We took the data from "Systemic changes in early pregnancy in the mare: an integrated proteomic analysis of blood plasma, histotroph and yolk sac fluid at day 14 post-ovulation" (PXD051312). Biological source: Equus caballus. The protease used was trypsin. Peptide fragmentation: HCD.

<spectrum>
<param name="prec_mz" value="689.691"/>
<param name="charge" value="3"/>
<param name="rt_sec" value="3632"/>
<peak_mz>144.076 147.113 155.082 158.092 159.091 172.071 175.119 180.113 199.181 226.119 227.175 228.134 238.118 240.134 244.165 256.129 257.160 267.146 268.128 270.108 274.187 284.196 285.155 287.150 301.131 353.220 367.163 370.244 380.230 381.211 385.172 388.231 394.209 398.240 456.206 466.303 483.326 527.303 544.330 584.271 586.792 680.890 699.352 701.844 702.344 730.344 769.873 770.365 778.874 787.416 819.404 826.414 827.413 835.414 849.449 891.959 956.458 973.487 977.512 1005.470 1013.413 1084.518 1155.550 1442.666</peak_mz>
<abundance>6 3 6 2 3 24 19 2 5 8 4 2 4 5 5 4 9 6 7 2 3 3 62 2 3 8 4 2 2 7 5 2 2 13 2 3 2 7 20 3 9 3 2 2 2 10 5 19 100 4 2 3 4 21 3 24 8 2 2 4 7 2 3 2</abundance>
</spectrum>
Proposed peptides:
1. NGLLLPGTEAQGEAGDNRVR (99%)
Theoretical neutral mass: 2066.0505 Da
Explained intensity: 84%
Cleavages seen: 11 of 19
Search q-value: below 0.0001
Precursor neutral mass: 2066.051 Da
Order not shown by the fragments: N1-G2, G7-E9, A10-Q11, G12-E13, A14-D16, N17-R18
Ion assignments:
mz,ion
778.874,y15++
285.155,b3
891.959,y17++
172.071,b2
835.414,y16++
544.330,y4
175.119,y1
770.365,y15-NH3++
398.240,b4
730.344,y14++
586.792,y11++
257.160,a3
956.458,y9-NH3
268.128,b3-NH3
527.303,y4-NH3
381.211,b4-NH3
144.076,a2
155.082,int PG
267.146,b3-H2O
199.181,int LL-CO
385.172,int PGTE
769.873,y15-H2O++
256.129,int PGT
238.118,int PGT-H2O
787.416,y7
227.175,int LL
826.414,y16-H2O++
284.196,int GLL
274.187,y2
1155.550,y11-NH3
1084.518,y10-NH3
973.487,y9
699.352,y6-NH3
394.209,y7++
380.230,b4-H2O
370.244,a4
456.206,int PGTEA
158.092,y1-NH3
1442.666,y14-NH3